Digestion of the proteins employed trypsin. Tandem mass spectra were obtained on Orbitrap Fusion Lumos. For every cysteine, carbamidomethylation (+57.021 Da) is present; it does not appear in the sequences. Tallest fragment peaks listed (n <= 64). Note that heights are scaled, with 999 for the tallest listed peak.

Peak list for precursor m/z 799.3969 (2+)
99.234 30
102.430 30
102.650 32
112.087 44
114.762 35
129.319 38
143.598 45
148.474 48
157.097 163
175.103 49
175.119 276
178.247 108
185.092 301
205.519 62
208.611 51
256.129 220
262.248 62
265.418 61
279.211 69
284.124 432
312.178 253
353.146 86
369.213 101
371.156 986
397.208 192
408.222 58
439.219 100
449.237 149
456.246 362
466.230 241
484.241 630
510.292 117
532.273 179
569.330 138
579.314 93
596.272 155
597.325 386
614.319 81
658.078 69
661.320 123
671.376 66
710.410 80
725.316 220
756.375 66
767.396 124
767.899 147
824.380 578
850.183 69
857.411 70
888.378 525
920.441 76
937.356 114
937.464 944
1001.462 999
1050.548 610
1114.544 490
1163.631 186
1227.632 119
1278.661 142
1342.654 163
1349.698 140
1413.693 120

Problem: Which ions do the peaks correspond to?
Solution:
y1+ 175.119
y2+ 312.178
y3+ 449.237
y4+ 596.272
y5+ 725.316
y6+ 888.378
y7+ 1001.462
y8+ 1114.544
y9+ 1227.632
y9++ 614.319
y10+ 1342.654
y11+ 1413.693
b2+ 185.092
b3+ 256.129
b4+ 371.156
b5+ 484.241
b6+ 597.325
b7+ 710.410
y4-CH4SO+ 532.273
y5-CH4SO+ 661.320
y6-CH4SO+ 824.380
y7-CH4SO+ 937.464
y8-CH4SO+ 1050.548
y9-CH4SO+ 1163.631
y10-CH4SO+ 1278.661
y11-CH4SO+ 1349.698
b4-H2O+ 353.146
b5-H2O+ 466.230
b6-H2O+ 579.314
a2+ 157.097
a5+ 456.246
a6+ 569.330
p-CH4SO++ 767.396
internal PAD 284.124
internal PADL 397.208
internal PADLI 510.292
imm(R-NH3) 112.087
p-CH4SO++ M+1 767.899

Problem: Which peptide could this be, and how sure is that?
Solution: SPADLIIYEM[Oxidation]HHR [0.90]

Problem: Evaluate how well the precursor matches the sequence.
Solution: The computed m/z is 799.3932; the error is therefore +4.6 ppm.

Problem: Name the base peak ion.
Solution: The ion at m/z 1001.462 is y7+, corresponding to the last 7 residues (IYEMHHR), charge 1+.

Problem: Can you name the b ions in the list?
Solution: b2, b3, b4, b5, b6 and b7.